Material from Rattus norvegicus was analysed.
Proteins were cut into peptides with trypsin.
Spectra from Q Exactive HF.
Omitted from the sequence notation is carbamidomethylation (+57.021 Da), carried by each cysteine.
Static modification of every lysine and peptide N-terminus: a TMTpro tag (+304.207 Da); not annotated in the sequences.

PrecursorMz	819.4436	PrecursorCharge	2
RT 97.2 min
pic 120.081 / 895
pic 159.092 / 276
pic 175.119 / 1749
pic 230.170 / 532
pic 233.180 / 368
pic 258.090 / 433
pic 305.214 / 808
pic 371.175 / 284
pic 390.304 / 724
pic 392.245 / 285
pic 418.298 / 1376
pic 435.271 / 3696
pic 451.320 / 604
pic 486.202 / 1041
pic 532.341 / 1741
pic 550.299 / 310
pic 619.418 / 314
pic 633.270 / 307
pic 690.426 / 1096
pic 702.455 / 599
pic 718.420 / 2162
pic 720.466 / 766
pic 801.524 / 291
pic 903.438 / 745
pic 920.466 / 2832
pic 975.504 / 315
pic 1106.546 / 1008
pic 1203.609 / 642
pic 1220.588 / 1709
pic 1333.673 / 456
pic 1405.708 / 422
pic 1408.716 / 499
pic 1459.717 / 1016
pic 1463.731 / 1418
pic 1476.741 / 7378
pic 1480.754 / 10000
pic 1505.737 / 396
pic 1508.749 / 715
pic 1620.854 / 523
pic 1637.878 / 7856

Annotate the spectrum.
| m/z | ion |
|---|---|
| 175.119 | y1 |
| 435.271 | y3 |
| 550.299 | y4 |
| 920.466 | y7 |
| 1106.546 | y8 |
| 1220.588 | y9 |
| 418.298 | b1 |
| 532.341 | b2 |
| 718.420 | b3 |
| 975.504 | b5 |
| 1203.609 | b7 |
| 903.438 | y7-NH3 |
| 390.304 | a1 |
| 690.426 | a3 |
| 1637.878 | prec |
| 371.175 | int. PCL |
| 486.202 | int. PCLD |
| 633.270 | int. PCLDF |
| 120.081 | imm. F |
| 159.092 | imm. W |
| 305.214 | tag ion |

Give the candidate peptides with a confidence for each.
LNWPCLDFLR
Confidence in the match: confident
Other contenders: none

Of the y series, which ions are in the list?
y1, y3, y4, y7, y8 and y9.

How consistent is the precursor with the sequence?
Referenced to the computed m/z of 819.4433, the error is +0.4 ppm.

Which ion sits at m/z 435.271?
m/z: 435.271 | Ion: y3 | Description: the last 3 residues (FLR), charge 1+